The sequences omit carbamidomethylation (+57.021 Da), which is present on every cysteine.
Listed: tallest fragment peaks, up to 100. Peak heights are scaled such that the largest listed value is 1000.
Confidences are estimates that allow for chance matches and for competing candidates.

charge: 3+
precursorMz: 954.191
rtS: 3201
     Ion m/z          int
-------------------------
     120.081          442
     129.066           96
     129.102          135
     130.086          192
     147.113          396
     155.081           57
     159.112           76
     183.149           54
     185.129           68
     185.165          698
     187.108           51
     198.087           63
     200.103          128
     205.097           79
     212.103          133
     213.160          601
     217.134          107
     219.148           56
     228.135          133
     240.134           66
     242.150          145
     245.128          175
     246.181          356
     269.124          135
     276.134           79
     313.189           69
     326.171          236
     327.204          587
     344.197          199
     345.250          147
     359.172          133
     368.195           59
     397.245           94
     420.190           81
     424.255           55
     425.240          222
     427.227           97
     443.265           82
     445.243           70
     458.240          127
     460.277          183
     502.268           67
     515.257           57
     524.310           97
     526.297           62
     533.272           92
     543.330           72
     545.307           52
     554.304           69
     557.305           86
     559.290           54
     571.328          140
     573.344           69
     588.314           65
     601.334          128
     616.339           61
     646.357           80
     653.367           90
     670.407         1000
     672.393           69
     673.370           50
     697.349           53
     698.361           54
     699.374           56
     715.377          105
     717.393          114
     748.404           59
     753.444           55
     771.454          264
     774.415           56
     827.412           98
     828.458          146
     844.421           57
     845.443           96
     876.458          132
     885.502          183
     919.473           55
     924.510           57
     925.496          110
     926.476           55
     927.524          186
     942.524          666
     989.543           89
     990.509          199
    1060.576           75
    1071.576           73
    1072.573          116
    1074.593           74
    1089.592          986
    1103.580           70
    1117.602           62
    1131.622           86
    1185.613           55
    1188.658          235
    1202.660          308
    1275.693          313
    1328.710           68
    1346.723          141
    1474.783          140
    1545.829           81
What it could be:
* VINPFVTGVFGALAGAASVFGNTPLDVVK [near certain]
Explained intensity: 78% | Bond coverage: 22 of 28 | Protein: Citrate transport protein (SLC25A1, A0A8V0ZCP8) | Protein positions: 216-244 | Precursor neutral mass: 2859.551 Da | Residues whose order the peaks leave open: V1-I2, V6-G8, G15-A16, N22-T23, P24-L25
Annotation: 120.081 (Imm-F); 129.066 (internal GA); 129.102 (y1-H2O); 130.086 (y1-NH3); 147.113 (y1); 159.112 (internal SV-CO); 185.129 (internal AL); 185.165 (a2); 187.108 (internal SV); 200.103 (internal AGA); 205.097 (internal FG); 212.103 (internal NP); 213.160 (b2); 217.134 (internal PF-CO); 228.135 (internal IN); 242.150 (internal GAL); 245.128 (internal PF); 246.181 (y2); 276.134 (internal FGA); 313.189 (internal GALA); 326.171 (internal PLD); 327.204 (b3); 344.197 (internal PFV); 345.250 (y3); 359.172 (internal NPF); 420.190 (internal FGNT); 424.255 (b4); 425.240 (internal PLDV); 445.243 (internal PFVT); 458.240 (internal NPFV); 460.277 (y4); 502.268 (internal PFVTG); 524.310 (internal PLDVV); 543.330 (a5); 545.307 (y10 2+); 554.304 (b5-NH3); 571.328 (b5); 601.334 (internal PFVTGV); 653.367 (b6-NH3); 670.407 (y6); 828.458 (b8); 885.502 (y8); 924.510 (y9-H2O); 925.496 (y9-NH3); 927.524 (b9); 942.524 (y9); 1071.576 (y10-H2O); 1072.573 (y10-NH3); 1074.593 (b10); 1089.592 (y10); 1131.622 (b11); 1185.613 (b12-NH3); 1188.658 (y11); 1202.660 (b12); 1275.693 (y12); 1328.710 (y13-H2O); 1346.723 (y13); 1474.783 (y15); 1545.829 (y16)

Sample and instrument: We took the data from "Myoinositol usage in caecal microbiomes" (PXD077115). The sample was prepared from Gallus gallus. Sample conditions: material: enrichment culture cell pellet from caecal digesta; treatment: 13C-labelled myo-inositol, 1 mM; dose: 1 mM; time: 8 hour incubation; medium: anaerobic minimal medium, 39 °C. Cleavage enzyme: trypsin. Instrument: Q Exactive HF; fragmentation: HCD.